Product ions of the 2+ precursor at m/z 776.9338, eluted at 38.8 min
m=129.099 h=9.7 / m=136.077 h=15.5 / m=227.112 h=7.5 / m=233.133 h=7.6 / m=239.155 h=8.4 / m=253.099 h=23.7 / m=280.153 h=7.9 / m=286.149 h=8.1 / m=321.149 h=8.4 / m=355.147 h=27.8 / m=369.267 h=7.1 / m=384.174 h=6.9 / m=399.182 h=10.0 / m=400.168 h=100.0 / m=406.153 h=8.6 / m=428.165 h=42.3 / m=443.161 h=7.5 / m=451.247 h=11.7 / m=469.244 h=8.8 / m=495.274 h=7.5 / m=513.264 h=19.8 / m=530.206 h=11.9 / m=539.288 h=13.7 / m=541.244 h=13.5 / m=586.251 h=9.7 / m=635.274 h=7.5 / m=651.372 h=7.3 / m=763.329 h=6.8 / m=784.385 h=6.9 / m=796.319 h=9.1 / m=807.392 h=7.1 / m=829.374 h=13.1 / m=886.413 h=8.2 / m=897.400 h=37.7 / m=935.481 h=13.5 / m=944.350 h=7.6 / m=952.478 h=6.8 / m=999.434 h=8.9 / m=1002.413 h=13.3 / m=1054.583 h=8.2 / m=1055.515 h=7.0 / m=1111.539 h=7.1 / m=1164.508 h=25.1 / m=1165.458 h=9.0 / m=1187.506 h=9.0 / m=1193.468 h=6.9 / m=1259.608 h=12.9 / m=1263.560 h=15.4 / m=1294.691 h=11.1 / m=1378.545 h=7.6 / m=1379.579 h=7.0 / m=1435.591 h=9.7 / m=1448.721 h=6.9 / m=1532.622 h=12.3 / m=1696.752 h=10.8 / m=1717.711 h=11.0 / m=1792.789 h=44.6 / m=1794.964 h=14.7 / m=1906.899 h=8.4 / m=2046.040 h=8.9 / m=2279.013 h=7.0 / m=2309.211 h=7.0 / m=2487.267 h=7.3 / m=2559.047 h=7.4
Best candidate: GDINWIRPTLGIPT - low
Observed mass: 1551.853 Da
Fragment assignments: 286.149: b3; 400.168: b4; 586.251: b5; 952.478: b8; 935.481: b8-NH3

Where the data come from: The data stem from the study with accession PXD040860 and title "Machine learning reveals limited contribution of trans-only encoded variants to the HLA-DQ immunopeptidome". Sample species: Homo sapiens. Sample conditions: run type: fraction series; strain: IHW09023; material: HLA-homozygous B lymphoblastoid cells; medium: RPMI with 15% fetal bovine serum and sodium pyruvate; extract: HLA-DQ-bound peptides (SPVL3 antibody affinity eluate); fraction: RP-HPLC fraction 26. The experiment did not involve protease digestion of the sample. Mass spectrometer used: TripleTOF 5600.